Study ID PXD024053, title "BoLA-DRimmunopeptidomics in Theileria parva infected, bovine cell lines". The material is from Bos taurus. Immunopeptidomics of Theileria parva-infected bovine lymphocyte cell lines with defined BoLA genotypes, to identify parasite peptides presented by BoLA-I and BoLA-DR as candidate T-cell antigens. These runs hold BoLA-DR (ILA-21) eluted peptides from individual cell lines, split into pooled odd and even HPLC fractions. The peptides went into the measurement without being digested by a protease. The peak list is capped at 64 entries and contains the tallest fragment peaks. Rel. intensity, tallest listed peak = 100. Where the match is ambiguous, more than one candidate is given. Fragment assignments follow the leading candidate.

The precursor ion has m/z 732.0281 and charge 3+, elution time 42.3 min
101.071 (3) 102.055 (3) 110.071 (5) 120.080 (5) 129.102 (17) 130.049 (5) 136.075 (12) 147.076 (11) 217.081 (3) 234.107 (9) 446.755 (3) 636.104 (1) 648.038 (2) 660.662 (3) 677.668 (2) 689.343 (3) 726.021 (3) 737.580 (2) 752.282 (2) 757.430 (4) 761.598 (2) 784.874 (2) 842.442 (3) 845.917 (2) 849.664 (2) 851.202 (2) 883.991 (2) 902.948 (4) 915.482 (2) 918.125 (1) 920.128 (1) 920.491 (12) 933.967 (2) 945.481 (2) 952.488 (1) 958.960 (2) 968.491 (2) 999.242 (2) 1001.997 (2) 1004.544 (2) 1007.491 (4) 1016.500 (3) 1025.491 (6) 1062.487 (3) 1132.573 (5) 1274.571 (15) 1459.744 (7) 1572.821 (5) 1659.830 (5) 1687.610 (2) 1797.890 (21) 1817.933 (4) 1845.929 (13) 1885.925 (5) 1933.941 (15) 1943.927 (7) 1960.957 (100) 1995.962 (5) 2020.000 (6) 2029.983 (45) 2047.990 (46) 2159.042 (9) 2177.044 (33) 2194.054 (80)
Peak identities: 147.08 y1 | 234.11 y2 | 1062.49 y9 | 1274.57 y11 | 902.95 y15 2+ | 1933.94 y16 | 677.67 y17 3+ | 920.49 b7 | 1132.57 b9 | 1459.74 b12 | 1572.82 b13 | 1845.93 b15 | 1960.96 b16 | 2047.99 b17 | 130.05 y1-NH3 | 217.08 y2-NH3 | 958.96 y16-NH3 2+ | 1007.49 y17-NH3 2+ | 1943.93 b16-NH3 | 2029.98 b17-H2O | 1817.93 a15 | 2020.00 a17 | 726.02 p-H2O 3+ | 2194.05 p | 757.43 int(PEKRFV) | 101.07 imm. Q | 102.06 imm. E | 120.08 imm. F | 136.08 imm. Y
Peptide call: YPEKRFVPDGNRISWDSQ, 99%
Molecular formula: C98H144N28O30 | Theoretical neutral mass: 2193.0603 Da | Explained intensity: 73% | Bond coverage: 10 of 17 | Organism: Bos taurus | Stretches of unproven order: K4-V7, P8-D9, G10-R12, S14-W15